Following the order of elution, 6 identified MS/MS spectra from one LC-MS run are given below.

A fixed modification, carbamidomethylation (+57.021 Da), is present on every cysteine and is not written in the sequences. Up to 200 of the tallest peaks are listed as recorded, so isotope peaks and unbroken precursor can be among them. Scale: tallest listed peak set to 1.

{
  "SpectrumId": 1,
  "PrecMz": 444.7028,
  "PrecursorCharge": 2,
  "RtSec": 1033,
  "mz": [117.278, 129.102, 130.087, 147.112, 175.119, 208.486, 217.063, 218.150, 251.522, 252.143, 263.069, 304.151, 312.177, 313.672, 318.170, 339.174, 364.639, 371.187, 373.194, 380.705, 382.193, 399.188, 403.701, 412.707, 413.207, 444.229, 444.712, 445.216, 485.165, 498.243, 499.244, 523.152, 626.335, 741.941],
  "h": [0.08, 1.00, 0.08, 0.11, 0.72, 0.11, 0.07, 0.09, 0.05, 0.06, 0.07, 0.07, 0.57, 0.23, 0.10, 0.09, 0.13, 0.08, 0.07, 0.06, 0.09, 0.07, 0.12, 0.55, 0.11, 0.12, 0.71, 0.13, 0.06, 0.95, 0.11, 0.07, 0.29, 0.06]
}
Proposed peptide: M[+15.9949]DKGEHR
Match probability: 0.99
Bond coverage: 5 of 6
Protein match: RNA-binding protein EWS (EWSR1, Q01844)
Position in protein: 642-648
Observed mass: 887.391 Da
Assigned peaks: 175.119 y1, 312.177 y2, 498.243 y4, 626.335 y5, 313.672 y5++, 371.187 y6++, 263.069 b2, 412.707 parent-CH4SO++, 413.207 parent-CH4SO++ isotope, 499.244 y4 isotope

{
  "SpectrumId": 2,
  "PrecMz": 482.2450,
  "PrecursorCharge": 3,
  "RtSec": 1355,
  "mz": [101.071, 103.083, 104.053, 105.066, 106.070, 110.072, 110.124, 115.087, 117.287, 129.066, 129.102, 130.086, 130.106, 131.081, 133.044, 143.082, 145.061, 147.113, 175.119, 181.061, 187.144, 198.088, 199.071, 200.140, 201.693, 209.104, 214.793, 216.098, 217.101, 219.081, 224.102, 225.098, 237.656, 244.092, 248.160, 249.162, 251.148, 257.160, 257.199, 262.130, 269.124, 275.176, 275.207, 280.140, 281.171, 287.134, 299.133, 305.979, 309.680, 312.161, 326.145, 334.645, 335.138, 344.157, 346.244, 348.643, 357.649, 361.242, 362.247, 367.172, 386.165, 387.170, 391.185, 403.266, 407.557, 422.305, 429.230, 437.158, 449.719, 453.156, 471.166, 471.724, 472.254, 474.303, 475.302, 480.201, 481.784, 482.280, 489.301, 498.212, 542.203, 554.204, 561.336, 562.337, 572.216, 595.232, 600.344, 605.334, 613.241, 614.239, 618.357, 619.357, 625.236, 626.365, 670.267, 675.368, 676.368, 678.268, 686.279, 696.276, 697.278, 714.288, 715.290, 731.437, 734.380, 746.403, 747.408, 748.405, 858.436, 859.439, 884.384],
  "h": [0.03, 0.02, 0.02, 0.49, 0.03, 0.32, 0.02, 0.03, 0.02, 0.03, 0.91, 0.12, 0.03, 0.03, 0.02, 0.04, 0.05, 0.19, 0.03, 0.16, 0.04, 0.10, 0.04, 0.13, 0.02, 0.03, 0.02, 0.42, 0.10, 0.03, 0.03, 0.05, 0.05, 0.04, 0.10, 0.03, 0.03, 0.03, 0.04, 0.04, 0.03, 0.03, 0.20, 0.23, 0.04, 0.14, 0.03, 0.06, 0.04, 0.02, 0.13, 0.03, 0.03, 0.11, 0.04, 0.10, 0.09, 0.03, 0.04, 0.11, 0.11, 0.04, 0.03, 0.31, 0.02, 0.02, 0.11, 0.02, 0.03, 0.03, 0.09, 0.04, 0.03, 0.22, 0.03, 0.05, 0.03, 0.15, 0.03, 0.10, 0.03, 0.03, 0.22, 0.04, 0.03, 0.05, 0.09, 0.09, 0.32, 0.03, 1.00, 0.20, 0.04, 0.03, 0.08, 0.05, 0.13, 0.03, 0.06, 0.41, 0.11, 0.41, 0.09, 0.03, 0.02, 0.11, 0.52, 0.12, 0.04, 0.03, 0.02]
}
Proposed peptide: AAHSMDTLGSAGAKK
Match probability: 0.99
Bond coverage: 13 of 14
Protein match: Acyl-CoA dehydrogenase family member 11 (ACAD11, Q709F0)
Position in protein: 691-705
Observed mass: 1443.713 Da
Assigned peaks: 147.113 y1, 275.207 y2, 346.244 y3, 403.266 y4, 474.303 y5, 237.656 y5++, 561.336 y6, 281.171 y6++, 618.357 y7, 309.680 y7++, 731.437 y8, 143.082 b2, 280.140 b3, 367.172 b4, 498.212 b5, 613.241 b6, 714.288 b7, 357.649 b7++, 884.384 b9, 129.102 y1-H2O, 130.086 y1-NH3, 257.199 y2-H2O, 600.344 y7-H2O, 262.130 b3-H2O, 480.201 b5-H2O, 595.232 b6-H2O, 696.276 b7-H2O, 348.643 b7-H2O++, 115.087 a2, 101.071 int AG-CO, 129.066 int AG, 145.061 int GS, 198.088 int GSA-H2O, 200.140 int AK, 209.104 int AH, 216.098 int GSA, 219.081 int SM, 225.098 int HS, 257.160 int GAK, 287.134 int SAGA, 471.166 int HSMD, 104.053 imm. M, 110.072 imm. H, 130.106 y1-H2O isotope, 217.101 int GSA isotope, 562.337 y6 isotope, 614.239 b6 isotope, 619.357 y7 isotope, 697.278 b7-H2O isotope, 715.290 b7 isotope

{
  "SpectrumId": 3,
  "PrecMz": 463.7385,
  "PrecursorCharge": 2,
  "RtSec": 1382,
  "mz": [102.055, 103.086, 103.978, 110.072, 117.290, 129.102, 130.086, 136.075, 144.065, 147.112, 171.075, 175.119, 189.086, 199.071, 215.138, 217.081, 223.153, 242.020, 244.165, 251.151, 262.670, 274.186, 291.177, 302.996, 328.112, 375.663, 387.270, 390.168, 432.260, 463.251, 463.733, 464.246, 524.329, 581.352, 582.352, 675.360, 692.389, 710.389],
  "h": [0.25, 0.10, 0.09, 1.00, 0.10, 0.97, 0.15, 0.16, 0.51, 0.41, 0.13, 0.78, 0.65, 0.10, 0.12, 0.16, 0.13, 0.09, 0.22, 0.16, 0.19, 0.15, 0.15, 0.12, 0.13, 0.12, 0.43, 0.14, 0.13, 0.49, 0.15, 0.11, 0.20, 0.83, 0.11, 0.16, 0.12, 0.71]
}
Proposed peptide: DTEGHLVR
Match probability: 0.99
Bond coverage: 6 of 7
Protein match: Na(+)/H(+) exchange regulatory cofactor NHE-RF3 (PDZK1, Q5T2W1)
Position in protein: 29-36
Observed mass: 925.462 Da
Assigned peaks: 175.119 y1, 274.186 y2, 387.270 y3, 524.329 y4, 262.670 y4++, 581.352 y5, 291.177 y5++, 710.389 y6, 217.081 b2, 692.389 y6-H2O, 199.071 b2-H2O, 328.112 b3-H2O, 189.086 a2, 463.733 parent++, 223.153 int HL-CO, 251.151 int HL, 102.055 imm. E, 110.072 imm. H, 582.352 y5 isotope

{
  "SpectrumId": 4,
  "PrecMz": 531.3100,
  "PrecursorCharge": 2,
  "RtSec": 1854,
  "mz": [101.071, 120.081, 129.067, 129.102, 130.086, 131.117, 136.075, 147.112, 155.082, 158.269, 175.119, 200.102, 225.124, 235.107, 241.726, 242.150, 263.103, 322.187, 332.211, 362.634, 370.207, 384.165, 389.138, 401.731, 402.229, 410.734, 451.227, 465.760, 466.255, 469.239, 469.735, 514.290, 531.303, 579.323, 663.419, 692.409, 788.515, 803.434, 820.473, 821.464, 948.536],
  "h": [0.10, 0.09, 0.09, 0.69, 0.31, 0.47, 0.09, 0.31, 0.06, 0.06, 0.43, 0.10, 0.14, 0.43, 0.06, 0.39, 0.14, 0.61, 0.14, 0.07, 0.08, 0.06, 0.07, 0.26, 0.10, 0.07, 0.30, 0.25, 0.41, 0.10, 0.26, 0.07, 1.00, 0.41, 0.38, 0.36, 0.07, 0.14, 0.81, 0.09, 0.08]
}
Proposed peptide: LQQLKEFR
Match probability: 0.99
Bond coverage: 7 of 7
Protein match: Threonine--tRNA ligase 1, cytoplasmic (TARS1, P26639)
Position in protein: 708-715
Observed mass: 1060.605 Da
Assigned peaks: 175.119 y1, 322.187 y2, 451.227 y3, 579.323 y4, 692.409 y5, 820.473 y6, 410.734 y6++, 948.536 y7, 242.150 b2, 370.207 b3, 803.434 y6-NH3, 401.731 y6-H2O++, 465.760 y7-H2O++, 466.255 y7-NH3++, 225.124 b2-NH3, 101.071 imm. Q, 120.081 imm. F, 402.229 y6-H2O++ isotope

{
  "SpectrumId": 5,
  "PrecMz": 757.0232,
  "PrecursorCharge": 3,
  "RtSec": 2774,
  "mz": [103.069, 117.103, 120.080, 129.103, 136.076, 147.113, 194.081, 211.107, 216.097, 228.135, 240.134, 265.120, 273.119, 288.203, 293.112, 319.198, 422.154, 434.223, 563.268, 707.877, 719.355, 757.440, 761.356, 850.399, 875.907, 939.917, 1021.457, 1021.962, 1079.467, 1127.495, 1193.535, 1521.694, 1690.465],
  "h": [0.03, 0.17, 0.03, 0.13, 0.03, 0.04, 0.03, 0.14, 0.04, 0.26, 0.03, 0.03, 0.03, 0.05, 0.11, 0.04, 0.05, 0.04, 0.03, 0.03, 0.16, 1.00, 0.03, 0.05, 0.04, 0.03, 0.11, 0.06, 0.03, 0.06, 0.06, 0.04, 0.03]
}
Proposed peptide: VQYEEVAEKDDLMGVEDTAK
Match probability: 0.99
Bond coverage: 10 of 19
Protein match: Vacuolar protein sorting-associated protein 52 homolog (VPS52, Q8N1B4)
Position in protein: 310-329
Observed mass: 2268.048 Da
Assigned peaks: 147.113 y1, 319.198 y3, 434.223 y4, 563.268 y5, 719.355 y7, 850.399 y8, 1193.535 y11, 1521.694 y14, 761.356 y14++, 939.917 y17++, 1021.457 y18++, 228.135 b2, 129.103 y1-H2O, 211.107 b2-NH3, 265.120 int YE-CO, 293.112 int YE, 422.154 int YEE, 136.076 imm. Y, 1021.962 y18++ isotope

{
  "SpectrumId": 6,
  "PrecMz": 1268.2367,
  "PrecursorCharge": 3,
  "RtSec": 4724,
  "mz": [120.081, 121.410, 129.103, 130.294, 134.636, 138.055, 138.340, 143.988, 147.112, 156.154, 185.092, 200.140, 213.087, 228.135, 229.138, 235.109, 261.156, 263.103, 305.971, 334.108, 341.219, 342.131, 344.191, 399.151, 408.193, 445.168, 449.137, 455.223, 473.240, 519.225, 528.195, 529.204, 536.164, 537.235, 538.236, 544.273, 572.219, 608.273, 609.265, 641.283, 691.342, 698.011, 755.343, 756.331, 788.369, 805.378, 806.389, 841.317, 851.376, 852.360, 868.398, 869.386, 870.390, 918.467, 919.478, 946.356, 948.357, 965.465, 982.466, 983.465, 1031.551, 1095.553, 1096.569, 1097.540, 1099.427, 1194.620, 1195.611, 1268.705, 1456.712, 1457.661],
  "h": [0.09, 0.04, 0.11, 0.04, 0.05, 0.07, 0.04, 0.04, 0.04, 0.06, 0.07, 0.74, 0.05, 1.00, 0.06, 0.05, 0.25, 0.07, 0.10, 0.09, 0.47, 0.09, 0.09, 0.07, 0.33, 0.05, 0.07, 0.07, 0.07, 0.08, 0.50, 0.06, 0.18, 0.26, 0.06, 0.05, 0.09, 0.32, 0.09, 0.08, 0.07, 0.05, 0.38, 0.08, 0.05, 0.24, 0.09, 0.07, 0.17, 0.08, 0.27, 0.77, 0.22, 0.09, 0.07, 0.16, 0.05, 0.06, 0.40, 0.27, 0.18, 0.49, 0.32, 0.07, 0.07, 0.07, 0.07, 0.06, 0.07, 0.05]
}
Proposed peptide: NILPDEGEPTDEETTGDISDSMDFVLLNFAEM[+15.9949]NK
Match probability: 0.90
Bond coverage: 15 of 33
Protein match: Vacuolar protein sorting-associated protein 35 (VPS35, Q96QK1)
Position in protein: 159-192
Observed mass: 3801.688 Da
Assigned peaks: 147.112 y1, 261.156 y2, 408.193 y3, 537.235 y4, 608.273 y5, 755.343 y6, 869.386 y7, 982.466 y8, 1095.553 y9, 1194.620 y10, 1456.712 y12, 228.135 b2, 341.219 b3, 868.398 b8, 965.465 b9, 129.103 y1-H2O, 344.191 y3-CH4SO, 473.240 y4-CH4SO, 519.225 y4-H2O, 544.273 y5-CH4SO, 691.342 y6-CH4SO, 852.360 y7-NH3, 918.467 y8-CH4SO, 1031.551 y9-CH4SO, 851.376 b8-NH3, 200.140 a2, 185.092 int PD-CO, 213.087 int PD, 235.109 int DF-CO, 263.103 int DF, 334.108 int DSM, 342.131 int PDE, 399.151 int PDEG, 449.137 int DSMD, 528.195 int PDEGE, 572.219 int PTDEE, 120.081 imm. F, 229.138 b2 isotope, 538.236 y4 isotope, 870.390 y7 isotope, 919.478 y8-CH4SO isotope, 983.465 y8 isotope

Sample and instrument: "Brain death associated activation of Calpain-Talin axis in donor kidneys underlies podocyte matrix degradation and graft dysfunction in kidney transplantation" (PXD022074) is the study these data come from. Species: Homo sapiens. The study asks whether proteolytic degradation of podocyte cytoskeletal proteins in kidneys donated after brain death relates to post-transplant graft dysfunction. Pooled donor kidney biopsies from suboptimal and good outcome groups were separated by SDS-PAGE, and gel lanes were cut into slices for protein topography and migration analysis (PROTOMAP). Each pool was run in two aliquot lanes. Sample conditions: run type: fraction series; material: kidney cortex biopsy, pooled; fraction: gel slice 09. The protease used was trypsin. The peptides were measured on Q Exactive HF.